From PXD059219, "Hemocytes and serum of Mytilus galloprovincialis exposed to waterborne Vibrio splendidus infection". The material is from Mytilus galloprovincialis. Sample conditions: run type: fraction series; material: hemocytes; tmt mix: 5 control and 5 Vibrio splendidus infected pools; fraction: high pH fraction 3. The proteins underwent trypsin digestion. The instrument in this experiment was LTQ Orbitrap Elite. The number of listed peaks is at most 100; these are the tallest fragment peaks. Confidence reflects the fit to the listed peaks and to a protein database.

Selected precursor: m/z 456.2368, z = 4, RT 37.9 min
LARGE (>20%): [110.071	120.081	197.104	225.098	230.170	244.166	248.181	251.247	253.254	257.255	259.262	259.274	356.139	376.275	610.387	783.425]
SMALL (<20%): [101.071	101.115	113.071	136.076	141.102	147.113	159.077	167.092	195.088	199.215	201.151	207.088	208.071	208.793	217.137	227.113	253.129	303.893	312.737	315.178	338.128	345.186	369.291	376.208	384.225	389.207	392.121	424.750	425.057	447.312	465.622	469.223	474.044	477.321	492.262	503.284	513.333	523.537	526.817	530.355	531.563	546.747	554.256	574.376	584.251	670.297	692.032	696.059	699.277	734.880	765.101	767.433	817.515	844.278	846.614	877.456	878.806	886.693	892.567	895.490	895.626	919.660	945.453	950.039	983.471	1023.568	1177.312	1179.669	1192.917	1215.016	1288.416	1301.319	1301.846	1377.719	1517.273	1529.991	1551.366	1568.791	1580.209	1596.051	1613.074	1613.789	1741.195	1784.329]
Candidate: SHMLDDAQASRPHK[TMT6plex] (confidence 99%)
Modified residues: a TMT 6/10/11-plex tag on K14
Theoretical neutral mass: 1820.9155 Da
Matched intensity: 32%
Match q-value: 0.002
Observed mass: 1820.918 Da
Peak assignments: {"101.071": "Imm-Q", "110.071": "Imm-H", "197.104": "a2", "207.088": "b2-H2O", "225.098": "b2", "230.170": "tag ion", "315.178": "internal ASR", "338.128": "b3-H2O", "356.139": "b3", "376.275": "y1", "469.223": "b4", "513.333": "y2", "526.817": "y7 2+", "584.251": "b5", "610.387": "y3", "699.277": "b6"}